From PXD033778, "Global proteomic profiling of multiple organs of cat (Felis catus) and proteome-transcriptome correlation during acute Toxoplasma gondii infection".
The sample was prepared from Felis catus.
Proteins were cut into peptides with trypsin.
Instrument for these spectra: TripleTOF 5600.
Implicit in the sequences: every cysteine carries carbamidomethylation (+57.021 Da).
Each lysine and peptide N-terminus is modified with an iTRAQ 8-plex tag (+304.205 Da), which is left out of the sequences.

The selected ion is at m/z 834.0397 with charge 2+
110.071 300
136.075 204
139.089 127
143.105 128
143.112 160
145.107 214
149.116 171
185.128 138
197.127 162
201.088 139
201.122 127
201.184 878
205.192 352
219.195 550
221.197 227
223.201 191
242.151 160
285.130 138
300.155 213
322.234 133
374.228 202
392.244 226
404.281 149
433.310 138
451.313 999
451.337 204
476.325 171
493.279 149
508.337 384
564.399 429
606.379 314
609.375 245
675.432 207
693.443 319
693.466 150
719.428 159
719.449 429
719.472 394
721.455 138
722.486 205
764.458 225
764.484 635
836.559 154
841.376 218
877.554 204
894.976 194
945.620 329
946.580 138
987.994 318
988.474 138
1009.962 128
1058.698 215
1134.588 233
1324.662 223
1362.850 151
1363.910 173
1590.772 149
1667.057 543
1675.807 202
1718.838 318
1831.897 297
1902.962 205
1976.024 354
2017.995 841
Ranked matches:
1. STLLLLLTGK 0.90
Modifications: only the fixed ones
Elemental formula: C63[13C]14H139N17[15N]2O20
Theoretical neutral mass: 1666.0854 Da
Mass error: -12.3 ppm
Explained intensity: 19%
Bonds covered: 8 of 9
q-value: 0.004
From protein: ABC transporter domain-containing protein (ABCF1, A0ABI7ZVV5)
Species: Felis catus
Neutral mass: 1666.065 Da
Residues the ladder does not order: none
Assignments: 392.24 is b(1)+, 451.31 is y(1)+, 493.28 is b(2)+, 508.34 is y(2)+, 606.38 is b(3)+, 609.38 is y(3)+, 719.47 is b(4)+, 945.62 is b(6)+, 1058.70 is b(7)+